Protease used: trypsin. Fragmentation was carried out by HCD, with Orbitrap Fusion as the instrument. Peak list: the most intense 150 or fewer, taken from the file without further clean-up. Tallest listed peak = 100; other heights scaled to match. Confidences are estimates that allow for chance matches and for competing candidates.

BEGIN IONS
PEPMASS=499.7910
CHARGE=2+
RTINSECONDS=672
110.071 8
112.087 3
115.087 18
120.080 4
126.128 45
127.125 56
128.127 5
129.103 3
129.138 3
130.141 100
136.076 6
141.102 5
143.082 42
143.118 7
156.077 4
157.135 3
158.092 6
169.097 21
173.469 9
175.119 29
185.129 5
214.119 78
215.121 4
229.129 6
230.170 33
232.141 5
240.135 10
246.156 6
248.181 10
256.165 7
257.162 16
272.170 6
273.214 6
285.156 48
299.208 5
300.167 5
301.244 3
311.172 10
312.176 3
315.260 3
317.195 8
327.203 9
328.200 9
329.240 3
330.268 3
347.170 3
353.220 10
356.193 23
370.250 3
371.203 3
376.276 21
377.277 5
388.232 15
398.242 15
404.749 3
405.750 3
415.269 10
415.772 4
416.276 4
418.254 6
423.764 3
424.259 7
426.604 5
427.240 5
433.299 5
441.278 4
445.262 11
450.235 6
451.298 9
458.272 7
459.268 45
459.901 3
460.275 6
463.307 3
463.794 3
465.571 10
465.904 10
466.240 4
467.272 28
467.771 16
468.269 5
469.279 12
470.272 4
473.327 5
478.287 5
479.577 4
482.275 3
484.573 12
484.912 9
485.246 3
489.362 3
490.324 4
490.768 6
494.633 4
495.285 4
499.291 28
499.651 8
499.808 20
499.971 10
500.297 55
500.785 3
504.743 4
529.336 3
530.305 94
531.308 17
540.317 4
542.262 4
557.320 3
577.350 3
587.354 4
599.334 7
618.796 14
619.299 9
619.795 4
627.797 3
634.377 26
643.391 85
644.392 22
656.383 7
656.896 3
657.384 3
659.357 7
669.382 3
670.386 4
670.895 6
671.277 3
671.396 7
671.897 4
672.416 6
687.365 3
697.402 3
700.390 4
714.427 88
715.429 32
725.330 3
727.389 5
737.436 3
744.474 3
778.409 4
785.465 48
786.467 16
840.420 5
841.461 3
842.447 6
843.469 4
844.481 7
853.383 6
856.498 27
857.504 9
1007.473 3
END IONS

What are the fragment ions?
130.14 (tag reporter); 530.31 (y6); 714.43 (y8); 643.39 (y7); 214.12 (b3); 127.13 (tag reporter); 785.47 (y9); 285.16 (b4); 126.13 (tag reporter); 459.27 (y5); 143.08 (b2); 715.43 (y8 13C); 175.12 (y1); 856.50 (y10); 356.19 (b5); 644.39 (y7 13C); 115.09 (a2); 531.31 (y6 13C); 786.47 (y9 13C); 257.16 (a4); 388.23 (y4); 469.28 (b6); 327.20 (int AAAL); 328.20 (a5); 857.50 (y10 13C); 317.20 (y3); 256.17 (int AAL); 460.28 (y5 13C); 246.16 (y2); 229.13 (y2-NH3); 158.09 (y1-NH3); 300.17 (y3-NH3); 128.13 (tag reporter); 185.13 (int AL); 540.32 (b7); 215.12 (b3 13C); 697.40 (y8-NH3); 129.14 (tag reporter); 112.09 (immonium R-NH3); 157.14 (int AL-CO); 371.20 (y4-NH3)

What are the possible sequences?
1. AAAAALAAAAAR	99%

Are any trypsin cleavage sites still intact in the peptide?
Zero missed sites.